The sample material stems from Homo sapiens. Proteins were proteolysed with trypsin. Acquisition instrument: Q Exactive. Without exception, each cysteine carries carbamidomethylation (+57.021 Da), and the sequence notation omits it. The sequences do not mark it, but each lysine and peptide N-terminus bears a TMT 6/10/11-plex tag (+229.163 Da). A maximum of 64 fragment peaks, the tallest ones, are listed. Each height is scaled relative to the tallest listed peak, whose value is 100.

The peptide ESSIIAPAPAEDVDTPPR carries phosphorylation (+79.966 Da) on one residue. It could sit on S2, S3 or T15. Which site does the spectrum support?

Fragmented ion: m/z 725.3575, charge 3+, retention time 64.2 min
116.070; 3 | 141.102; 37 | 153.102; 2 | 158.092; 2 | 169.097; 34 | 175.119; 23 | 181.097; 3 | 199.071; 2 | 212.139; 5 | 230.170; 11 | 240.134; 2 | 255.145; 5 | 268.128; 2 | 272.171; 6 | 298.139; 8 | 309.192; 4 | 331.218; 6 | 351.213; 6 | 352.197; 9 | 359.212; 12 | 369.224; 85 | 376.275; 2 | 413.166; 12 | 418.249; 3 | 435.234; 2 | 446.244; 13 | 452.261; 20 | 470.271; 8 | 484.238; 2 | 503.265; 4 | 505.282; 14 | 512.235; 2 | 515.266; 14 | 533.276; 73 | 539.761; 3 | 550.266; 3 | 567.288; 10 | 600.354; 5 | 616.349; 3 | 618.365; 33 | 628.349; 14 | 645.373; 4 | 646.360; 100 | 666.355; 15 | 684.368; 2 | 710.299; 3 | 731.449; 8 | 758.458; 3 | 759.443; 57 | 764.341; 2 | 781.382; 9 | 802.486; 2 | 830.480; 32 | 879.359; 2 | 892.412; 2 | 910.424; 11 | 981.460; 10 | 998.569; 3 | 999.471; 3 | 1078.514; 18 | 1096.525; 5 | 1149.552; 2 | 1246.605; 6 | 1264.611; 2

Judged by b3 at 533.276, b4 at 646.360 and b5 at 759.443, the fit is to T15 and not to S3. Looking at b3 at 533.276, b4 at 646.360 and b5 at 759.443, the match is with T15, not with S2. The modification lies on T15, hence ESSIIAPAPAEDVDT[Phospho]PPR.

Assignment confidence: 99%
Identified fragments:
  141.102 AP-CO internal
  158.092 y1-NH3
  169.097 AP internal
  175.119 y1
  230.170 whole tag
  240.134 APA internal
  255.145 y2-NH3
  272.171 y2
  298.139 PAE internal
  331.218 a1
  351.213 y3-H2O
  352.197 y3-NH3
  359.212 b1
  369.224 y3
  413.166 PAED internal
  418.249 a2
  446.244 b2
  452.261 y4-H3PO4
  505.282 a3
  512.235 PAEDV internal
  515.266 b3-H2O
  533.276 b3
  539.761 y10-H3PO4++
  567.288 y5-H3PO4
  618.365 a4
  628.349 b4-H2O
  646.360 b4
  666.355 y6-H3PO4
  731.449 a5
  759.443 b5
  781.382 y7-H3PO4
  802.486 a6
  830.480 b6
  879.359 y7
  910.424 y8-H3PO4
  981.460 y9-H3PO4
  998.569 b8
  1078.514 y10-H3PO4
  1149.552 y11-H3PO4
  1246.605 y12-H3PO4